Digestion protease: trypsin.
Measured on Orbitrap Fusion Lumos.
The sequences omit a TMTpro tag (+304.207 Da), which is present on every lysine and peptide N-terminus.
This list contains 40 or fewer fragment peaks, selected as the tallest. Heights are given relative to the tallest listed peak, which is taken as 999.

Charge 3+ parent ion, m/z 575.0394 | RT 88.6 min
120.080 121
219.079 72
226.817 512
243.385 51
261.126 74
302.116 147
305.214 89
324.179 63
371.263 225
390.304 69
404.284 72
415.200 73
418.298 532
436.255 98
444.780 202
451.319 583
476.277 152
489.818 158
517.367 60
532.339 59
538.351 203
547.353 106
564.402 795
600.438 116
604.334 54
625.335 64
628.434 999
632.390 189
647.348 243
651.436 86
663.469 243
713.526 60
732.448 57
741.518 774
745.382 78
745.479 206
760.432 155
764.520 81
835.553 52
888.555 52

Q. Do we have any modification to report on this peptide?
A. Yes, it carries oxidation on M5.

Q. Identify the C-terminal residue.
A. K (lysine).

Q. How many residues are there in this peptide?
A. 10 residues.

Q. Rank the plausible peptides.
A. LPLLM[Oxidation]ATVLK
Probability correct: 99%
Lower-ranked matches: n/a

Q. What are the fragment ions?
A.
451.32  y_1
564.40  y_2
663.47  y_3
764.52  y_4
835.55  y_5
418.30  b_1
628.43  b_3
741.52  b_4
888.56  b_5
390.30  a_1
600.44  a_3
713.53  a_4
219.08  internal M[Oxidation]A
261.13  internal LM[Oxidation]
305.21  whole tag

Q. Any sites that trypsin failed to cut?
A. No missed sites.

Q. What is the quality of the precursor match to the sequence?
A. The error is -0.6 ppm, given a calculated m/z of 575.0398.

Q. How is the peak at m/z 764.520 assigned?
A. You are looking at y_4 at m/z 764.520, which corresponds to the last 4 residues (TVLK), charge 1+.